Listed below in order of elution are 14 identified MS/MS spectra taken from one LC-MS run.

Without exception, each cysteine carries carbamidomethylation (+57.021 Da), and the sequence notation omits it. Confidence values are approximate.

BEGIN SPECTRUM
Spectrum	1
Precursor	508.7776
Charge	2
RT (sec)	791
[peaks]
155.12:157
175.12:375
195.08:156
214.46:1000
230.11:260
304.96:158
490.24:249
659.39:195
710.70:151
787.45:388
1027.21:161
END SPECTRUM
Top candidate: TQQTAIQAR
Estimated confidence: 90%
Fragment annotation: {"175.12": "y1", "230.11": "b2", "659.39": "y6", "787.45": "y7"}

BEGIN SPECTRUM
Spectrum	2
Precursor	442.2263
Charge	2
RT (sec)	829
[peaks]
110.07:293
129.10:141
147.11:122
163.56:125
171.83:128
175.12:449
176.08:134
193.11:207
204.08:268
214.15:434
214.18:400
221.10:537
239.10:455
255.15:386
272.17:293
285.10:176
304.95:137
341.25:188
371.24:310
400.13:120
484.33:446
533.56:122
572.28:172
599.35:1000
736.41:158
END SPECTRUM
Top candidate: M[+15.9949]HDIVPR
Estimated confidence: 99%
Fragment annotation: {"110.07": "imm. H", "175.12": "y1", "221.10": "b2-64", "255.15": "y2-17", "272.17": "y2", "285.10": "b2", "371.24": "y3", "400.13": "b3", "484.33": "y4", "599.35": "y5", "736.41": "y6"}

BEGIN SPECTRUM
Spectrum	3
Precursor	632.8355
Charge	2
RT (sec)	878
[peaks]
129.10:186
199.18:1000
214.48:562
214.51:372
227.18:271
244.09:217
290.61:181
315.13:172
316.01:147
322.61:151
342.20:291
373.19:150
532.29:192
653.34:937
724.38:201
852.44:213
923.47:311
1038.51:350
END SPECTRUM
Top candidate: LLDAGAAPAGHGSK
Estimated confidence: 90%
Fragment annotation: {"129.10": "y1-18", "199.18": "a2", "227.18": "b2", "244.09": "int DAG", "342.20": "b3", "653.34": "y7", "724.38": "y8", "852.44": "y10", "923.47": "y11", "1038.51": "y12"}

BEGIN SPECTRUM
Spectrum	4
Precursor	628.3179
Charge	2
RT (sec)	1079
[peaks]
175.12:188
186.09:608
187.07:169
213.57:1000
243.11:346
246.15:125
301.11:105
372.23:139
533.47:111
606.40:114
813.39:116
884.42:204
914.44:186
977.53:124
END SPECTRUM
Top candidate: NAGVPTTDQPQK
Estimated confidence: 90%
Fragment annotation: {"186.09": "b2", "243.11": "b3", "372.23": "y3", "884.42": "b9"}

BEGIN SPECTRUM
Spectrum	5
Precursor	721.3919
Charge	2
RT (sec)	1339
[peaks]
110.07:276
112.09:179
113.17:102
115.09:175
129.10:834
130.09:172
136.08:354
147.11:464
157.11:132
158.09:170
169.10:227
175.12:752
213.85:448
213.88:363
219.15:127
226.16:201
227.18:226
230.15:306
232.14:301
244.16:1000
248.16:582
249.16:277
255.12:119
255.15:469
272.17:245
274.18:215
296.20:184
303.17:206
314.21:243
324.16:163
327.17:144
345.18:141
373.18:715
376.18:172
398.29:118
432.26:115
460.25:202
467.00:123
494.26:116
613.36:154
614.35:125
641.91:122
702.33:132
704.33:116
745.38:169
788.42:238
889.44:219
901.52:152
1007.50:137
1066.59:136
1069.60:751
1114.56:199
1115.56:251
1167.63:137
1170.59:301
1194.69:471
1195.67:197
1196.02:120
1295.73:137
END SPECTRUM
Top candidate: TDRPAITISTNPR
Estimated confidence: 99%
Fragment annotation: {"112.09": "imm. R-17", "157.11": "y1-18", "158.09": "y1-17", "175.12": "y1", "255.15": "y2-17", "272.17": "y2", "345.18": "a3", "373.18": "b3", "613.36": "y11^2", "788.42": "y7", "901.52": "y8", "1069.60": "y10", "1170.59": "b11"}

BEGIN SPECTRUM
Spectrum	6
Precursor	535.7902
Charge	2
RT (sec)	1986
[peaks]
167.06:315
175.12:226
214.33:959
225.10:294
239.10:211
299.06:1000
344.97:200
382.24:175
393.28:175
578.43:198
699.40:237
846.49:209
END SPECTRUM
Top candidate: SHFGASLPVR
Estimated confidence: 90%
Fragment annotation: {"175.12": "y1", "225.10": "b2", "699.40": "y7", "846.49": "y8"}

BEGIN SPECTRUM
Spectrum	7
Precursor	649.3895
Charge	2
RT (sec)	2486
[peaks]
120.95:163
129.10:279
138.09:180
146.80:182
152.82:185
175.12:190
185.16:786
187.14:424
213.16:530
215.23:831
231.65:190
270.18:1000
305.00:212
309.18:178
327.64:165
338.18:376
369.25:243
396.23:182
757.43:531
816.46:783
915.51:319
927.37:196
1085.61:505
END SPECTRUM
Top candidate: IVGIVPESTALAK
Estimated confidence: 90%
Fragment annotation: {"129.10": "y1-18", "185.16": "a2", "213.16": "b2", "270.18": "b3", "816.46": "y8", "915.51": "y9", "1085.61": "y11"}

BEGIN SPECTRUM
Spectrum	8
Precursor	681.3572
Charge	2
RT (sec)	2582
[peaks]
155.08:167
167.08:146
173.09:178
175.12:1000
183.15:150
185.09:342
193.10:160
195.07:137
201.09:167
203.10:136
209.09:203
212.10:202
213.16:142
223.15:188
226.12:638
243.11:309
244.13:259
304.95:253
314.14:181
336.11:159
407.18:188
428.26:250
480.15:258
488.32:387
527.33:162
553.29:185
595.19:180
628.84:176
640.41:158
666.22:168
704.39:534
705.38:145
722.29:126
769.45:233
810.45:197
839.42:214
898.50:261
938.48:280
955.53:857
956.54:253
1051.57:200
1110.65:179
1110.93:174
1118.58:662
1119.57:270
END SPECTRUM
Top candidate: DKYGEELVGPVR
Estimated confidence: 99%
Fragment annotation: {"155.08": "int GP", "175.12": "y1", "226.12": "b2-18", "244.13": "b2", "407.18": "b3", "428.26": "y4", "527.33": "y5", "640.41": "y6", "722.29": "b6", "769.45": "y7", "898.50": "y8", "938.48": "y9-17", "955.53": "y9", "1118.58": "y10"}

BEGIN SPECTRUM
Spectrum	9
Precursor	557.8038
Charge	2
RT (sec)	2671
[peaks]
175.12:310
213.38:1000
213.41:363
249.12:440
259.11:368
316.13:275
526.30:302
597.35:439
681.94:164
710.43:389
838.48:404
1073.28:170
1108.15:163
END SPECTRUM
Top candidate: EFGALATHLR
Estimated confidence: 99%
Fragment annotation: {"175.12": "y1", "249.12": "a2", "259.11": "b2-18", "316.13": "b3-18", "526.30": "y4", "597.35": "y5", "710.43": "y6", "838.48": "y8"}

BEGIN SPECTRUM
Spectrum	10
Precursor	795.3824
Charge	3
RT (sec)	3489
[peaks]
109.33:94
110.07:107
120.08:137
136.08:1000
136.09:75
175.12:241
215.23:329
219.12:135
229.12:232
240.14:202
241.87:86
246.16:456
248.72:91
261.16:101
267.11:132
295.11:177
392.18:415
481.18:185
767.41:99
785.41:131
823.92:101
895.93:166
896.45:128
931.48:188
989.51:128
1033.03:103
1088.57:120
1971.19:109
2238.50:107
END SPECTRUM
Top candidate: LDYMAFAQGYPDARPALEEAR
Estimated confidence: 90%
Fragment annotation: {"120.08": "imm. F", "136.08": "imm. Y", "175.12": "y1", "219.12": "int AF", "229.12": "b2", "246.16": "y2", "295.11": "int YM", "392.18": "b3", "767.41": "y7-18", "785.41": "y7", "895.93": "y16^2", "931.48": "y17^2"}

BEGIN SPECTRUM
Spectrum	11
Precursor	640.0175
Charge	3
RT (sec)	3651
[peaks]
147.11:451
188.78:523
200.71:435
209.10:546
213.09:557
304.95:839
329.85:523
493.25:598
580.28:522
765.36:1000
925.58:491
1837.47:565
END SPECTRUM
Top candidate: HANLGSGQIDPDLLVAAVK
Estimated confidence: 90%
Fragment annotation: {"147.11": "y1", "209.10": "b2", "213.09": "int DP", "493.25": "b5", "580.28": "b6", "765.36": "b8", "925.58": "y9"}

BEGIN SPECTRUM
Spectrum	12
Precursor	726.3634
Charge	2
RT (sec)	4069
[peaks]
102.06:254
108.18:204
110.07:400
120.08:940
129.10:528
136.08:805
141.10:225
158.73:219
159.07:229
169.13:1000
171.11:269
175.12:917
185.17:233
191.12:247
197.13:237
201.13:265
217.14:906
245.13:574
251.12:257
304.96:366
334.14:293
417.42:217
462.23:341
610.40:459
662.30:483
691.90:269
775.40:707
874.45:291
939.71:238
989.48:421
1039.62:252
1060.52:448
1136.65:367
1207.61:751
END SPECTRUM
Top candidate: LMFADVLAEASER
Estimated confidence: 99%
Fragment annotation: {"102.06": "imm. E", "120.08": "imm. F", "159.07": "int AS", "175.12": "y1", "217.14": "a2", "245.13": "b2", "462.23": "y4", "662.30": "y6", "775.40": "y7", "874.45": "y8", "989.48": "y9", "1060.52": "y10", "1207.61": "y11"}

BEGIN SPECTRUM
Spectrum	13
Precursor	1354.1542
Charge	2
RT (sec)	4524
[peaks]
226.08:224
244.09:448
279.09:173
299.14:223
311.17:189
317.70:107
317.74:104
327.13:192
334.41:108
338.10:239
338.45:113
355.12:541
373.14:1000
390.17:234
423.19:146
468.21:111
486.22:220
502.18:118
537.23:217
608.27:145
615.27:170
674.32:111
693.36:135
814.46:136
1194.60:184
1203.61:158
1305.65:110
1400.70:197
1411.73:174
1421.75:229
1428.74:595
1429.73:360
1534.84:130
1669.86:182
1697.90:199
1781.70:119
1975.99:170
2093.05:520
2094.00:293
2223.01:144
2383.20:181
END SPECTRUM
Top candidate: ENEIEPVNIRPHPYEFALYYDV
Estimated confidence: 90%
Fragment annotation: {"226.08": "b2-18", "244.09": "b2", "311.17": "int PVN", "355.12": "b3-18", "373.14": "b3", "390.17": "int PYE", "468.21": "b4-18", "486.22": "b4", "615.27": "b5", "1194.60": "b10", "1428.74": "b12", "2093.05": "y17"}

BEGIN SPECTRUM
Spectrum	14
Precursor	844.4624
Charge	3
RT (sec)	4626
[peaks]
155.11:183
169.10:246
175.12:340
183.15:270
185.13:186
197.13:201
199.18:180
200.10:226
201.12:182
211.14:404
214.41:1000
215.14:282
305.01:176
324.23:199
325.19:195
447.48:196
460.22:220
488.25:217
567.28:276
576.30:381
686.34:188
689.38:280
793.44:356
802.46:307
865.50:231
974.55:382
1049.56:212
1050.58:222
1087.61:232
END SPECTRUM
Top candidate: PLLTIGDQFPAYQLTALIGGDLSK
Estimated confidence: 90%
Fragment annotation: {"183.15": "a2", "211.14": "b2", "324.23": "b3", "460.22": "int PAYQ", "576.30": "y6", "689.38": "y7", "802.46": "y8", "974.55": "y10"}

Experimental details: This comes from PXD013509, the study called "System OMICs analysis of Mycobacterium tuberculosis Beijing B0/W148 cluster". organism=Mycobacterium tuberculosis. Proteogenomic and multi-omics characterisation of Mycobacterium tuberculosis strain RUS_B0, a representative of the Beijing B0/W148 cluster, compared with reference strain H37Rv. Label-free proteomics of cultured cells was combined with genome and RNA-seq data to find expression differences, correct gene start sites and identify new genes; the H37Rv proteome came from a separate dataset. The sample was digested using trypsin. Spectra from Q Exactive.